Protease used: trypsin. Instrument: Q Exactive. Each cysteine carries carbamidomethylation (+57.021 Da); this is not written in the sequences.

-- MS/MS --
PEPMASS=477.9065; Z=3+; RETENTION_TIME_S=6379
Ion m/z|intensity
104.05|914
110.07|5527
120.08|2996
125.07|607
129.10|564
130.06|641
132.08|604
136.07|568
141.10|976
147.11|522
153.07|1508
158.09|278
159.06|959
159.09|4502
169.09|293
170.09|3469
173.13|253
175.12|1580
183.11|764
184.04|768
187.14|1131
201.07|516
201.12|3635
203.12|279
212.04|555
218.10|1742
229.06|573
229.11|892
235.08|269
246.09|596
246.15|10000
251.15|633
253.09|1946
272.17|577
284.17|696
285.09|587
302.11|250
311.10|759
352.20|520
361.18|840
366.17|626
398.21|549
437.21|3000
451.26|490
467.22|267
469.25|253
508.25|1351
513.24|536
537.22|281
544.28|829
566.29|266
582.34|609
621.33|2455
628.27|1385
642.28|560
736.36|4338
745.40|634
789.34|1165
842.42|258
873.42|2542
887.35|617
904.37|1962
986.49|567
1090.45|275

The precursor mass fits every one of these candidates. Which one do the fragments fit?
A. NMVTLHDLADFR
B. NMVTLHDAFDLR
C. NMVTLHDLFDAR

Answer: C

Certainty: secure
Fragment assignments:
mz,ion
104.05,imm. M
110.07,imm. H
120.08,imm. F
158.09,y1-NH3
173.13,internal VT-CO
175.12,y1
183.11,internal VT-H2O
201.12,internal VT
218.10,a2
229.06,b2-NH3
246.09,b2
246.15,y2
251.15,internal LH
253.09,internal HD
352.20,internal TLH
361.18,y3
366.17,internal LHD
437.21,y7++
451.26,internal VTLH
467.22,internal TLHD
508.25,y4
544.28,y9++
621.33,y5
736.36,y6
873.42,y7
986.49,y8